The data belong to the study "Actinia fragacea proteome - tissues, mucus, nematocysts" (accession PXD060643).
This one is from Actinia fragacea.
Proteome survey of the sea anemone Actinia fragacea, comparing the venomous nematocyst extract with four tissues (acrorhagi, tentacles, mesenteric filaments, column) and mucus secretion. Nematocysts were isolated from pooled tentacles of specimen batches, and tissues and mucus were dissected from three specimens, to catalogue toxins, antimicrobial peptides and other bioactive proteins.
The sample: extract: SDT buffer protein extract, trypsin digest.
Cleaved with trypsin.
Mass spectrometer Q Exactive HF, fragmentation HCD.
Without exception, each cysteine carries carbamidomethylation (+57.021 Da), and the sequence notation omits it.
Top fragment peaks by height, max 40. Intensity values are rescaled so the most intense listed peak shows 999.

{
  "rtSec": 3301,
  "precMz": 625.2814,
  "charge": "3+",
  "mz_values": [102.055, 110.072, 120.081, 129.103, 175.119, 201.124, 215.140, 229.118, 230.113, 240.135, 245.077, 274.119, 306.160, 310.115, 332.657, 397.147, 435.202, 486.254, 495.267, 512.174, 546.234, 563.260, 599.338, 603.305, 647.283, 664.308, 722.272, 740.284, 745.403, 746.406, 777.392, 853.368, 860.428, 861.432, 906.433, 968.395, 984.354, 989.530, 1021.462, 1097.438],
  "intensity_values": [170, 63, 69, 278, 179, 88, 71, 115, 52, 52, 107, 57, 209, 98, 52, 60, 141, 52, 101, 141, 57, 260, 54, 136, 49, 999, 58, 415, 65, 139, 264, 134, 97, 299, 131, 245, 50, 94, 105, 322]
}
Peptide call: GDHSDIDLDEITQEMR (almost certain)
Precursor error: +3.4 ppm
Matched intensity: 75%
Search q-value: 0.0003
Protein match: Actin-depolymerizing factor 3-like (LOC116290673, A0A6P8HLX2)
Precursor neutral mass: 1872.822 Da
Specificity: one end was not made by the enzyme
Peak labels: 102.06 [immonium E]; 110.07 [immonium H]; 175.12 [y1]; 201.12 [int. DI-CO]; 215.14 [int. IT]; 229.12 [int. DI]; 230.11 [int. TQ]; 245.08 [int. DE]; 306.16 [y2]; 310.12 [b3]; 332.66 [y5(2+)]; 397.15 [b4]; 435.20 [y3]; 512.17 [b5]; 546.23 [y4-NH3]; 563.26 [y4]; 647.28 [y5-NH3]; 664.31 [y5]; 722.27 [b7-H2O]; 740.28 [b7]; 777.39 [y6]; 853.37 [b8]; 906.43 [y7]; 968.40 [b9]; 1021.46 [y8]; 1097.44 [b10]